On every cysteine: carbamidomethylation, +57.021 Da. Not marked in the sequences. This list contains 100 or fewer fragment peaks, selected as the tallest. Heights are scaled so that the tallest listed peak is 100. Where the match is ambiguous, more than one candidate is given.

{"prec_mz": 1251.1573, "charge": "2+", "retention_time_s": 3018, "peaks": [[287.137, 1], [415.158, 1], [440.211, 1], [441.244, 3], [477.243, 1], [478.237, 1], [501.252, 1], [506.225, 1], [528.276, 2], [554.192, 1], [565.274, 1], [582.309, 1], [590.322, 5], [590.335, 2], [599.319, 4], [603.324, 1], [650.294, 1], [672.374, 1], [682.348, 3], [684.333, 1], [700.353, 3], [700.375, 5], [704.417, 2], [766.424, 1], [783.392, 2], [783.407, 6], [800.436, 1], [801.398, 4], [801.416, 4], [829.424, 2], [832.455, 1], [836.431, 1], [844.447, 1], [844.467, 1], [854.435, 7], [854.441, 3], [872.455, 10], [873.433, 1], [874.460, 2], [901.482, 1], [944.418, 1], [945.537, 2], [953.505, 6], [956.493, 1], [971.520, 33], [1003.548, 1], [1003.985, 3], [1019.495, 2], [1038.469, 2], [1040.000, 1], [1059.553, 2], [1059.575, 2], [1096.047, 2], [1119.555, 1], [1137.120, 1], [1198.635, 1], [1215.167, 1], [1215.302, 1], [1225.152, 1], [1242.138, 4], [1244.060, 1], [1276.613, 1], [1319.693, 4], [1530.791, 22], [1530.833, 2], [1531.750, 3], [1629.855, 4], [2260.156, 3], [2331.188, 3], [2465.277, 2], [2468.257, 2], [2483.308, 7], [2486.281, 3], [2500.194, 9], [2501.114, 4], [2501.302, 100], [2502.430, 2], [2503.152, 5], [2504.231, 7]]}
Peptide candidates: {"AVAAQSATTAVPNPYGGLEILSNTR": "99%"}
Modifications: none | Formula: C108H177N31O37 | Monoisotopic mass: 2500.2922 Da | Precursor mass error: +3.1 ppm | Share of listed intensity explained: 68% | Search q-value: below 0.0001 | Observed mass: 2500.300 Da | Order not shown by the fragments: A1-V2, A4-Q5, P12-N13, P14-Y15, E19-I20, S22-R25
Fragment ions: internal AQS at 287.137, b5 at 441.244, y4 at 477.243, b6 at 528.276, y5 at 590.322, b7 at 599.319, b8-H2O at 682.348, b8 at 700.353, b9-H2O at 783.407, b9 at 801.416, y7 at 832.455, a10 at 844.447, b10-H2O at 854.435, b10 at 872.455, y17++ at 901.482, y8 at 945.537, b11-H2O at 953.505, b11 at 971.520, y10 at 1059.575, parent-H2O++ at 1242.138, y12 at 1319.693, y14 at 1530.791, y15 at 1629.855, y22 at 2260.156, y23 at 2331.188, parent at 2501.302

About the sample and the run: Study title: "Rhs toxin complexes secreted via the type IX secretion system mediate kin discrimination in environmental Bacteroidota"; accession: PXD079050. The origin of the sample is Chryseobacterium nematophagum. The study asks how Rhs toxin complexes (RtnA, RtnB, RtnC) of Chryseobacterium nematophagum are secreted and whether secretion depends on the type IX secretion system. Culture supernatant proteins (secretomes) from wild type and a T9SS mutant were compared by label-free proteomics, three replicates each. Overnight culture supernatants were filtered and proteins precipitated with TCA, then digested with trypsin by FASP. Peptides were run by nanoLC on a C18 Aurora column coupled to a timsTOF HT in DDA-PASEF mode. Sample details: material: culture supernatant (secreted proteins); time: overnight culture; extract: TCA precipitation. Proteolytic enzyme: trypsin. The instrument in this experiment was timsTOF HT.